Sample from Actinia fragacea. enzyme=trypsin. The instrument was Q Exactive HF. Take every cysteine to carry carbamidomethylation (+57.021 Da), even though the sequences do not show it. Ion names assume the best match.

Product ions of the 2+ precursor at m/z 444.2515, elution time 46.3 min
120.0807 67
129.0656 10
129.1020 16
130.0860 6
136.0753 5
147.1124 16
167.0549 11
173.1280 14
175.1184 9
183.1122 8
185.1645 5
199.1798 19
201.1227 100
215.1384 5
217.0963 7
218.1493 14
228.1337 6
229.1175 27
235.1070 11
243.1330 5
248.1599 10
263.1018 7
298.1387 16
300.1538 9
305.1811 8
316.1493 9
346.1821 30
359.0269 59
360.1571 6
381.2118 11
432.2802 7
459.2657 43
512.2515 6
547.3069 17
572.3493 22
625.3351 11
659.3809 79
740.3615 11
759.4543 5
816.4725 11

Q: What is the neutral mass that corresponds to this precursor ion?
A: Multiplying (m/z − 1.00728) by 2 gives a neutral mass of 886.488 Da.

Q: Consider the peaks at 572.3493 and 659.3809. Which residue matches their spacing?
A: The two peaks differ by 87.0316; this matches serine (S), residue mass 87.0320.

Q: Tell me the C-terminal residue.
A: R, arginine.

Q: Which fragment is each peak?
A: 175.12 = y1, 201.12 = a2, 229.12 = b2, 298.14 = b3-H2O, 316.15 = b3, 346.18 = y3, 459.27 = y4, 572.35 = y5, 659.38 = y6

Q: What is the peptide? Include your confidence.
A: DLSLLGNR
Conf.: 0.95
Other contenders: -

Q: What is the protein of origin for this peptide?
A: E3 ubiquitin-protein ligase XIAP-like (LOC116293821, A0A6P8HN91, Actinia tenebrosa), residues 133 to 140 (shared; other genes: 1).

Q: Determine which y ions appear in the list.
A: y1, y3, y4, y5 and y6.

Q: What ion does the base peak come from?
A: The peak at m/z 201.1227 is the ion a2, which here means the first 2 residues (DL), charge 1+, minus CO.

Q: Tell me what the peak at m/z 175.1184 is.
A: The ion y1 gives the peak at m/z 175.1184; it corresponds to the last residue (R), charge 1+.